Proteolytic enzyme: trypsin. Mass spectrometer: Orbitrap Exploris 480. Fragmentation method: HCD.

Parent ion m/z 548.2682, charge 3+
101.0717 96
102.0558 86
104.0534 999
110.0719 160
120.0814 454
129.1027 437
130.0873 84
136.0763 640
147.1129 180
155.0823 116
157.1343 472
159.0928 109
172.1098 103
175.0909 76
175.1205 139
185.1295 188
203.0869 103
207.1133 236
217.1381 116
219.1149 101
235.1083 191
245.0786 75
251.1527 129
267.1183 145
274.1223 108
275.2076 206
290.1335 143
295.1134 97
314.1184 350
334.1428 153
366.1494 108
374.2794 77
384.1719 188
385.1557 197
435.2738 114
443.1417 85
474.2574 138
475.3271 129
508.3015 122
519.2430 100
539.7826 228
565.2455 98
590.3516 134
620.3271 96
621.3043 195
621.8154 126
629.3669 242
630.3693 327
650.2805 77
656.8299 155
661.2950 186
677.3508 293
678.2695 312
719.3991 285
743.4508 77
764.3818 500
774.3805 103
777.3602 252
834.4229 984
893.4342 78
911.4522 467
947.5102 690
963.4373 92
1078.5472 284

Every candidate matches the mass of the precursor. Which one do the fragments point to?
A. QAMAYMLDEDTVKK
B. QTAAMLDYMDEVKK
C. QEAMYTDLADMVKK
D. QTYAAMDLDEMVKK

A = QAMAYMLDEDTVKK. b and y ions matched to peaks: 14 for A, 3 for B, 3 for C and 3 for D.

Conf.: 99%
Peak assignments:
a1 101.0717
immonium E 102.0558
immonium M 104.0534
y1-H2O 129.1027
y1-NH3 130.0873
immonium Y 136.0763
y1 147.1129
a2 172.1098
internal AM-CO 175.0909
internal AM 203.0869
internal AY-CO 207.1133
internal AY 235.1083
internal DE 245.0786
internal YM-CO 267.1183
internal AMA 274.1223
y2 275.2076
internal YM 295.1134
b3-NH3 314.1184
internal MAY 366.1494
y3 374.2794
b4-H2O 384.1719
b4-NH3 385.1557
y8++ 474.2574
y4 475.3271
y9++ 539.7826
b5 565.2455
y5 590.3516
y10++ 621.3043
y11++ 656.8299
b6-H2O 678.2695
y6 719.3991
y7 834.4229
y8 947.5102
y9 1078.5472